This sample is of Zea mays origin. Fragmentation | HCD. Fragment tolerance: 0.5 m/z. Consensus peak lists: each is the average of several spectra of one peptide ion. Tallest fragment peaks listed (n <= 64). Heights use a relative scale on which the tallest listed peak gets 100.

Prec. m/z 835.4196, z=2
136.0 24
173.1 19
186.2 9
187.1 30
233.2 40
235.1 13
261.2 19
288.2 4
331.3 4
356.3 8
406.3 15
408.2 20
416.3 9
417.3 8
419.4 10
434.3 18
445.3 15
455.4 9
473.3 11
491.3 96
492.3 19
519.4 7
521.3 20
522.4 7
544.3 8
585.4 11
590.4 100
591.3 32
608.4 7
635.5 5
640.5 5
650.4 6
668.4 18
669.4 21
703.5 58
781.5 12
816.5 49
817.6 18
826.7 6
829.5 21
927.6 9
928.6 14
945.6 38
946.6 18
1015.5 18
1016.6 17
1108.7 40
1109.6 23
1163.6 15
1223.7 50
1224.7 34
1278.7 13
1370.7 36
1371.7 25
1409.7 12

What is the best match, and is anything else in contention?
VSLFDYELIVGDDGK (near certain, 99%)

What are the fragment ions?
136.0 Y immonium; 186.2 y2-H2O+; 187.1 b2+; 416.3 y4-H2O+; 419.4 a4+; 434.3 y4+; 473.3 y5-H2O+ or y9++; 491.3 y5+; 492.3 y5+ M+1; 544.3 b5-H2O+; 590.4 y6+; 591.3 y6+ M+1; 703.5 y7+; 816.5 y8+; 817.6 y8+ M+1; 826.7 precursor-H2O++; 927.6 y9-H2O+; 928.6 y9-NH3+; 945.6 y9+; 946.6 y9+ M+1; 1108.7 y10+; 1109.6 y10+ M+1; 1223.7 y11+; 1224.7 y11+ M+1; 1370.7 y12+; 1371.7 y12+ M+1

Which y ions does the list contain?
y4, y5, y6, y7, y8, y9, y10, y11 and y12.

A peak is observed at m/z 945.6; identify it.
At m/z 945.6 the ion is y9+, which denotes the last 9 residues (ELIVGDDGK), charge 1+.

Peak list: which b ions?
b2.